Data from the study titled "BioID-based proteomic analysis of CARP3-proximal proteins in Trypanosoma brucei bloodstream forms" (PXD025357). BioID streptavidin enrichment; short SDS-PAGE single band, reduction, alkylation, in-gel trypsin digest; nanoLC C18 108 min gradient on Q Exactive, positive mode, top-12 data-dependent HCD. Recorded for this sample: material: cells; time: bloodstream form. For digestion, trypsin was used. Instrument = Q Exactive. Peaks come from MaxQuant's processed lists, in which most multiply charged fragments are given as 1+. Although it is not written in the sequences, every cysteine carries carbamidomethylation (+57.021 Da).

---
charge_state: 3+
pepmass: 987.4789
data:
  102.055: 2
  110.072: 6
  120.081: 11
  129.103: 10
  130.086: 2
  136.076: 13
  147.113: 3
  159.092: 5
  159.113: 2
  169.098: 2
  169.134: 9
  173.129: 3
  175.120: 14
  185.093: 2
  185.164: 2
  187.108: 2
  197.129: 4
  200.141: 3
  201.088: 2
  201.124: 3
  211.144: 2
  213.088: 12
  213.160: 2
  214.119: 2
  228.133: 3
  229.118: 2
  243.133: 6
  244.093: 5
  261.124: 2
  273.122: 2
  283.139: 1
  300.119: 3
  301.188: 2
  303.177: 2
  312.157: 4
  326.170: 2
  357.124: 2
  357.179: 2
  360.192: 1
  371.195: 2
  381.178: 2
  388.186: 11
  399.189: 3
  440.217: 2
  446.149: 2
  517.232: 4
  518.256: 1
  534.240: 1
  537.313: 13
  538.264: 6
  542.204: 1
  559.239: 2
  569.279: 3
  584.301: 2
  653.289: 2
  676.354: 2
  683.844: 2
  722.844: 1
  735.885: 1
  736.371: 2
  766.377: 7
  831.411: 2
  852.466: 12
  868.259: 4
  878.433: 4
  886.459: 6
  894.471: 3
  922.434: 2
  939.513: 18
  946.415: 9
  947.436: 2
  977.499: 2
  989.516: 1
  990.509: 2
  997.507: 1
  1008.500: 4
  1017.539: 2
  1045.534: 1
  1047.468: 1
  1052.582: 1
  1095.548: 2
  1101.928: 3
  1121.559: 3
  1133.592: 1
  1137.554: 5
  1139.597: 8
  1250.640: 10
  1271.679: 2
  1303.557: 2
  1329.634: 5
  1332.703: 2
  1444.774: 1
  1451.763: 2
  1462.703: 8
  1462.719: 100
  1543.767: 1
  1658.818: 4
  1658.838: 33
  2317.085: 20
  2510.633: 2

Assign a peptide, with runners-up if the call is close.
[Gln->pyro-Glu]-QYIESDNIENLPVPDINEKLDSFER
Assignment confidence: firm

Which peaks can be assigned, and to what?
[(102.055, "immonium E"), (120.081, "immonium F"), (136.076, "immonium Y"), (169.134, "internal-PV-CO"), (175.120, "y1"), (185.093, "internal-PD-CO"), (197.129, "internal-PV"), (200.141, "internal-NI-CO"), (201.124, "internal-DI-CO"), (211.144, "internal-LP"), (213.088, "internal-PD"), (228.133, "internal-NI"), (229.118, "internal-DI"), (243.133, "internal-IE"), (244.093, "internal-EN"), (261.124, "y4-NH3²⁺"), (312.157, "internal-VPD"), (326.170, "internal-PDI"), (357.179, "internal-NIE"), (360.192, "a3"), (388.186, "b3"), (440.217, "internal-PDIN"), (446.149, "internal-ESDN"), (517.232, "b4"), (538.264, "y4"), (569.279, "y9²⁺"), (653.289, "y5"), (766.377, "y6"), (886.459, "y15²⁺"), (894.471, "y7"), (946.415, "b8"), (1121.559, "y19²⁺"), (1137.554, "y9"), (1250.640, "y10"), (1462.719, "y12"), (1543.767, "y13-H2O"), (1658.838, "y14")]

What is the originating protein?
Dynein heavy chain, putative (Tb03.27F10.490, Q57WX6), residues 3920 to 3944.

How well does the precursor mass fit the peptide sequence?
Calculation gives m/z 987.4768, hence an error of +2.1 ppm.

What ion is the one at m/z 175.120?
m/z 175.120 is labelled y1, which refers to the last residue (R), charge 1+.